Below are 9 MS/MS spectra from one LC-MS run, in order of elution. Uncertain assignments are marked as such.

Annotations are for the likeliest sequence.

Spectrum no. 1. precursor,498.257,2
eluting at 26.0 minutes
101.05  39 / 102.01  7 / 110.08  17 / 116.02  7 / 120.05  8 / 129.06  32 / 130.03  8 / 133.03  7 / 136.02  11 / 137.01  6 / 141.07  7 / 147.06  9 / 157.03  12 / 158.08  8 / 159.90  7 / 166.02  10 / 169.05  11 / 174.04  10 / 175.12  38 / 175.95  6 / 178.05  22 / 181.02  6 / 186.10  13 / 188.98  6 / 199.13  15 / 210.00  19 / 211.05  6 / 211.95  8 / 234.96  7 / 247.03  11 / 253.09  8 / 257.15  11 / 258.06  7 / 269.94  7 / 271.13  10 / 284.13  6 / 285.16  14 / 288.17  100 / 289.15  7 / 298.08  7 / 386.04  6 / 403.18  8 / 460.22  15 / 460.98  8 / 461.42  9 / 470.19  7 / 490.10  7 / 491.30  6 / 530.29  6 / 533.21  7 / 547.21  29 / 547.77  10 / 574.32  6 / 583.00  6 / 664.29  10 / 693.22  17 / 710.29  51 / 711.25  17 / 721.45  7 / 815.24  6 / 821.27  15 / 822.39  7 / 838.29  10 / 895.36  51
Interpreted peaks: 175.12 y1+ +R | 288.17 y2+ +L | 403.18 y3+ +D | 460.22 y4+ +G | 547.21 y5+ +S | 710.29 y6+ +Y | 838.29 y7+ +Q | 895.36 y8+ +G | 157.03 b2+ +VG | 285.16 b3+ +Q | 271.13 y2-NH3+ | 530.29 y5-NH3+ | 574.32 b6-H2O+ | 129.06 a2+ | 257.15 a3+ | 136.02 imm Y | 711.25 y6+ M+1
ID: VGQYSGDLR picked at isotope +1 (0.90)
Calculated monoisotopic mass: 993.4880 Da; Matched intensity: 49%; Stretches of unproven order: none

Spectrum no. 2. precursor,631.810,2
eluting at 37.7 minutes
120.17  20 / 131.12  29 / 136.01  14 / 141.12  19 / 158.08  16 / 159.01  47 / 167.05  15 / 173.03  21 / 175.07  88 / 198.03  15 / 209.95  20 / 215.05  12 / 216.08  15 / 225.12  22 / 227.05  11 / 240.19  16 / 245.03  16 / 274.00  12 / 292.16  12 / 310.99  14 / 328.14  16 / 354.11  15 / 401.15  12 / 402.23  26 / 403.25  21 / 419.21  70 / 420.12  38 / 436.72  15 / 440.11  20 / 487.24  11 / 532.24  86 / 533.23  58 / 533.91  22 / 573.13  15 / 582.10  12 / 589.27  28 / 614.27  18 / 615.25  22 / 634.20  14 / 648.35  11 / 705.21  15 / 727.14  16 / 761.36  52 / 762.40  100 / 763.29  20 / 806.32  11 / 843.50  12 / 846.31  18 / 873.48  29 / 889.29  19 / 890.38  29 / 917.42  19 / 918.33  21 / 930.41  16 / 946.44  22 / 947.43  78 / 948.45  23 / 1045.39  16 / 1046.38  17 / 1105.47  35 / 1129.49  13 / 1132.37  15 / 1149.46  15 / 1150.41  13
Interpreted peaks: 175.07 y1+ +R | 419.21 y3+ +PF | 532.24 y4+ +I | 761.36 y7+ +GGD | 889.29 y8+ +Q | 946.44 y9+ +G | 159.01 b2+ +GT | 216.08 b3+ +G | 158.08 y1-NH3+ | 401.15 y3-H2O+ | 402.23 y3-NH3+ | 141.12 b2-H2O+ | 198.03 b3-H2O+ | 131.12 a2+ | 120.17 imm F
ID: GTGTGQGGDIPFR (0.99)
Calculated monoisotopic mass: 1261.6051 Da; Matched intensity: 34%; Stretches of unproven order: G1-T2, G7-D9, P11-F12

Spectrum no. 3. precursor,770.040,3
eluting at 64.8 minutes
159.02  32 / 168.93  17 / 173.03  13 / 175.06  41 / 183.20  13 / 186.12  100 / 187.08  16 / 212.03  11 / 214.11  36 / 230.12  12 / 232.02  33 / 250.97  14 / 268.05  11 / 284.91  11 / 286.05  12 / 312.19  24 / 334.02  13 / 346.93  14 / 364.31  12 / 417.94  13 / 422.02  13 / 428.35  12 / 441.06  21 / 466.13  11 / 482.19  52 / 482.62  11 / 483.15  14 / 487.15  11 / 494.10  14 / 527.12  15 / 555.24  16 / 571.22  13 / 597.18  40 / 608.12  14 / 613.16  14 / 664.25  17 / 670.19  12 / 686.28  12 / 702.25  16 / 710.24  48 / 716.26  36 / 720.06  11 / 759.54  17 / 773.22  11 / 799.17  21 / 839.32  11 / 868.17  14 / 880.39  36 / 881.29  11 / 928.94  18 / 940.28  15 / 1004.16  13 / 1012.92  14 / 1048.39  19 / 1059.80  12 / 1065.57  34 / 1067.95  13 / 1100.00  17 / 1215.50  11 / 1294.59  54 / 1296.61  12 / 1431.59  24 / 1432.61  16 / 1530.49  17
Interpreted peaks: 175.06 y1+ +R | 312.19 y2+ +H | 482.19 y4+ +GI | 597.18 y5+ +D | 710.24 y6+ +I | 880.39 y8+ +GL | 1065.57 y10+ +GQ | 1294.59 y12+ +NN[+0.9840] | 1431.59 y13+ +H | 716.26 y13++ | 839.32 y15++ +FV | 1012.92 y17++ +C[+57.0215]W | 214.11 b2+ +NV | 1067.95 b19++ | 268.05 b3-NH3+ | 186.12 a2+ | 613.16 b5-H2O+ or b10-H2O++ | 1048.39 y18++ or y10-NH3+ | 159.02 imm W | 881.29 y8+ M+1 | 1432.61 y13+ M+1
ID: NVAC[+57.0215]WFVHNN[+0.9840]GQGLIDGIHR (0.75); else NVAC[+57.0215]WFVHN[+0.9840]NGQGLIDGIHR (0.20)

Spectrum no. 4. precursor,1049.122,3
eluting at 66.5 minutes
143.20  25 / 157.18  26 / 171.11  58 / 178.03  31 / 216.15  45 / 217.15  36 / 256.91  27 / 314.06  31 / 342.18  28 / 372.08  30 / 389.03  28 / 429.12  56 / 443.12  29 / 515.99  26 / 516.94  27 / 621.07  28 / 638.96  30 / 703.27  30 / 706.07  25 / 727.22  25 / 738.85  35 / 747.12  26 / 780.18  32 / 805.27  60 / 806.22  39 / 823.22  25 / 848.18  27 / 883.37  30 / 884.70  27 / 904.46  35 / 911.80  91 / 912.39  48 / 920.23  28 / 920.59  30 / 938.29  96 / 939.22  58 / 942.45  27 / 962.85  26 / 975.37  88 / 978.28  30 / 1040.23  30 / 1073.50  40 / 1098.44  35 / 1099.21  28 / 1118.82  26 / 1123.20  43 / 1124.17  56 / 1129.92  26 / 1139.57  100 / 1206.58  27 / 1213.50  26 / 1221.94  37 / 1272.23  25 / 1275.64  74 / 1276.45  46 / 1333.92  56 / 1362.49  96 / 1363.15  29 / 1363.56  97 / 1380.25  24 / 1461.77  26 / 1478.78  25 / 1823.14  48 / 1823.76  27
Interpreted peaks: 805.27 y6+ | 904.46 y7+ +V | 975.37 y8+ +A | 1275.64 y10+ +HY | 1362.49 y11+ +S | 1461.77 y12+ +V | 911.80 y15++ +PYT | 1123.20 y18++ +C[+57.0215]FD | 171.11 b2+ +GL | 157.18 y1-H2O+ | 143.20 a2+ | 883.37 b9-H2O+ or b16-H2O++ | 806.22 y6+ M+1 | 1276.45 y10+ M+1
ID: GLSQPTDDSC[+57.0215]FDPYTVSHYAVGEEWER (0.90)
Calculated monoisotopic mass: 3144.3407 Da; Matched intensity: 29%; Stretches of unproven order: G1-L2, S3-S9, C10-D12, P13-T15, H18-Y19, G22-R27

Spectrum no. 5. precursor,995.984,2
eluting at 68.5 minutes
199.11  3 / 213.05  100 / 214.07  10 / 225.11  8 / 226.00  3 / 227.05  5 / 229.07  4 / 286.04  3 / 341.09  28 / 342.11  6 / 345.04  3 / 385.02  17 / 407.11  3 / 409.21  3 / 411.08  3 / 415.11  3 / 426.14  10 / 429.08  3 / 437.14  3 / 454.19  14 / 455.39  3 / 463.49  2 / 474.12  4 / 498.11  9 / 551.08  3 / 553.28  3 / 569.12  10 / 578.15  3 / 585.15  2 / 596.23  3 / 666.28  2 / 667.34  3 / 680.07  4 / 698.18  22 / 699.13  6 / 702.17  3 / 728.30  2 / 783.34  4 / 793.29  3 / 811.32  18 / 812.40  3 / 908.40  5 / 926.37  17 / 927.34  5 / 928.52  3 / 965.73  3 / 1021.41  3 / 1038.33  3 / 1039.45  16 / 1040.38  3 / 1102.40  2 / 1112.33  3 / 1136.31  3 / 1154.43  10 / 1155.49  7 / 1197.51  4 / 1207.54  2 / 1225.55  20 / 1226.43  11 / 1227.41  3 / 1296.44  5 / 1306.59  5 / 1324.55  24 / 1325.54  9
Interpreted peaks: 213.05 y2+ +PP | 666.28 y6+ | 225.11 b2+ +SH | 385.02 b3+ +C[+57.0215] | 498.11 b4+ +I | 698.18 b6+ +AE | 1040.38 b9+ +VDK | 1325.54 b12+ +DAV | 569.12 b5+ or y5+ | 699.13 b6+ M+1
ID: SHC[+57.0215]IAEVDKDAVPENLPP (0.99)
Calculated monoisotopic mass: 1989.9466 Da; Matched intensity: 37%; Stretches of unproven order: S1-H2, A5-E6, V7-K9, D10-V12, P13-L16

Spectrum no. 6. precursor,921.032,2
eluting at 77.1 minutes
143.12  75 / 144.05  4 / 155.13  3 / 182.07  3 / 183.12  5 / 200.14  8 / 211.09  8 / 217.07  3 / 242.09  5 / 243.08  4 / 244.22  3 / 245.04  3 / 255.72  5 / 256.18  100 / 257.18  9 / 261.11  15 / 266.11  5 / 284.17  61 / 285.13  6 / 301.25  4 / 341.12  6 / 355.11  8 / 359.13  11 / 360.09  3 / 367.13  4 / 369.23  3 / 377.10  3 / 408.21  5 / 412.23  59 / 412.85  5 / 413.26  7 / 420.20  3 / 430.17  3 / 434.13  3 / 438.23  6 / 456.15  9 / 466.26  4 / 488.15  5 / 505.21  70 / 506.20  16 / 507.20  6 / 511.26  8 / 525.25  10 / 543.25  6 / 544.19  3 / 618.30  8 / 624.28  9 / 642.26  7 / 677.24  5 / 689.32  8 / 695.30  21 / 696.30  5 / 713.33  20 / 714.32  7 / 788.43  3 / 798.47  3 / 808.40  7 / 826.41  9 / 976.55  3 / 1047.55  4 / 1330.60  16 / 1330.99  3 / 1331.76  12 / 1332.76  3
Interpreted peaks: no ion series assigned
ID: no confident match

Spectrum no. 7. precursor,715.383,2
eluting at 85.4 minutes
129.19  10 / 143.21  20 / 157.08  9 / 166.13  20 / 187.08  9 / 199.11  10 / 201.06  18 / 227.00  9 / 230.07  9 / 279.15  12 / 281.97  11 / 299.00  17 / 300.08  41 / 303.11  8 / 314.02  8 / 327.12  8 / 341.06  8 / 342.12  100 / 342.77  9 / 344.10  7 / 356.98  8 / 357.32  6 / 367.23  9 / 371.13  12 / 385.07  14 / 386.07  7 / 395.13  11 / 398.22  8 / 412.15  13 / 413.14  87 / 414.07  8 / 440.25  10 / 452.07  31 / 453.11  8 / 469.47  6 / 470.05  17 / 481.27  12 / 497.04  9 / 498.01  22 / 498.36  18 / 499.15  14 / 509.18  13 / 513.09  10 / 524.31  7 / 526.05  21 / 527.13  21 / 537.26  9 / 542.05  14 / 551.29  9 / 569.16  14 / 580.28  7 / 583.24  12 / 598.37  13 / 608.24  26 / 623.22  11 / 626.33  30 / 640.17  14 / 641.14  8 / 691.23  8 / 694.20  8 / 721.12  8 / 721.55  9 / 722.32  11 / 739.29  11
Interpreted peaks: 166.13 y1+ +F | 279.15 y2+ +I | 691.23 y6+ | 300.08 b3+ +EVA | 413.14 b4+ +L | 470.05 b5+ +G | 569.16 b6+ +V | 626.33 b7+ +G | 739.29 b8+ +I | 395.13 b4-H2O+ | 452.07 b5-H2O+ | 551.29 b6-H2O+ | 608.24 b7-H2O+ | 201.06 a2+ | 414.07 b4+ M+1 | 453.11 b5-H2O+ M+1
ID: EVALGVGIPEDAIF (0.99)
Calculated monoisotopic mass: 1428.7500 Da; Matched intensity: 36%; Stretches of unproven order: E1-A3, P9-A12

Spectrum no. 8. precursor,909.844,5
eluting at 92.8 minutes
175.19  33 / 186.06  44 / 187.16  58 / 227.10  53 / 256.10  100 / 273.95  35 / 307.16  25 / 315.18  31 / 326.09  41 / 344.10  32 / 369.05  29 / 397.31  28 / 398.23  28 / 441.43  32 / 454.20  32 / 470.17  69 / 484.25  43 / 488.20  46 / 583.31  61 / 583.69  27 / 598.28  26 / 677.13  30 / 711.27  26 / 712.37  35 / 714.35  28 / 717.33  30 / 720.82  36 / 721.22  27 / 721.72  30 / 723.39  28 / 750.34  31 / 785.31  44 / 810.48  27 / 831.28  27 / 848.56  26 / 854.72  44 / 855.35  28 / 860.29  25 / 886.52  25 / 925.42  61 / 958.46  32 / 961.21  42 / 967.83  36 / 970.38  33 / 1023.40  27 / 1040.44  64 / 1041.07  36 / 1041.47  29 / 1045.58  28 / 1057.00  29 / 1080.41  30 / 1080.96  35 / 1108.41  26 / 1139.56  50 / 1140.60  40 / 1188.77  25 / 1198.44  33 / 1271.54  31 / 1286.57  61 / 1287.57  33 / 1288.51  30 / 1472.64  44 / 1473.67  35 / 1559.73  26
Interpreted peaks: 175.19 y1+ +R | 484.25 y4+ +HTA | 583.31 y5+ +V | 712.37 y6+ +E | 925.42 y8+ +NV | 1040.44 y9+ +D | 1139.56 y10+ +V | 1286.57 y11+ +F | 1472.64 y12+ +W | 1559.73 y13+ +S | 273.95 b2+ +[+57.0215]-DT | 488.20 b4+ +LT | 970.38 b9+ | 1198.44 b11+ +EV | 1023.40 y9-NH3+ | 256.10 b2-H2O+ | 369.05 b3-H2O+ | 470.17 b4-H2O+ | 855.35 b8-H2O+ | 1140.60 y10+ M+1 | 1287.57 y11+ M+1 | 1473.67 y12+ M+1
ID: [+57.0215]-DTLTISGKPEVTC[+57.0215]VVVDVGQDDPEVQFSWFVDNVEVHTAR (0.25); else D[+57.0215]TLTISGKPEVTC[+57.0215]VVVDVGQDDPEVQFSWFVDNVEVHTAR (0.10)

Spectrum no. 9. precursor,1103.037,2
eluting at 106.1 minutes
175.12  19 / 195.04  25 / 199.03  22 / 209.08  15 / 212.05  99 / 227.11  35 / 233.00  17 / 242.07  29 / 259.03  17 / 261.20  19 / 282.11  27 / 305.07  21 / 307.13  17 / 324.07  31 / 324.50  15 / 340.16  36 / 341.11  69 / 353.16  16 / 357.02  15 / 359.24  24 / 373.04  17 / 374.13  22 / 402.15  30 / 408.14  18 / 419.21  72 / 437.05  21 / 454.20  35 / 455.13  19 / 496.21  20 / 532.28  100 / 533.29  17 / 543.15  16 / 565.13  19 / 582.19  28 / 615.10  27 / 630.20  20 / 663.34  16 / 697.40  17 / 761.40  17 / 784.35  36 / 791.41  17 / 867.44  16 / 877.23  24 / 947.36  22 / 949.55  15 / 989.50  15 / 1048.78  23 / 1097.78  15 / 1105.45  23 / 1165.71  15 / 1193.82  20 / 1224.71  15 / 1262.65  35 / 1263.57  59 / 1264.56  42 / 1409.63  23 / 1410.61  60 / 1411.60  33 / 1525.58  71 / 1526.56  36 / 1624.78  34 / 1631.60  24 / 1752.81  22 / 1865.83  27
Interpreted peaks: 175.12 y1+ +R | 419.21 y3+ +PF | 532.28 y4+ +I | 761.40 y7+ +GGD | 1262.65 y13+ | 1409.63 y14+ +F | 212.05 b2+ +NP | 341.11 b3+ +E | 454.20 b4+ +L | 582.19 b5+ +Q | 305.07 y2-NH3+ | 402.15 y3-NH3+ | 630.20 y5-NH3+ | 867.44 y17-H2O++ | 195.04 b2-NH3+ | 324.07 b3-NH3+ | 437.05 b4-NH3+ | 565.13 b5-NH3+ | 663.34 b6-H2O+ | 1865.83 b19-H2O+ | 533.29 y4+ M+1
ID: NPELQVDFGTGTGQGGDIPFR (0.85); else NPELQVDFGTGTGQGGN[+0.9840]IPFR (0.05)
Calculated monoisotopic mass: 2204.0498 Da; Matched intensity: 41%; Stretches of unproven order: N1-P2, V6-D7, G9-Q14, G15-D17, P19-F20

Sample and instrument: Proteins were digested with trypsin. MS2 fragmentation method: HCD. Fragment masses are of low resolution, good to about 0.5 m/z.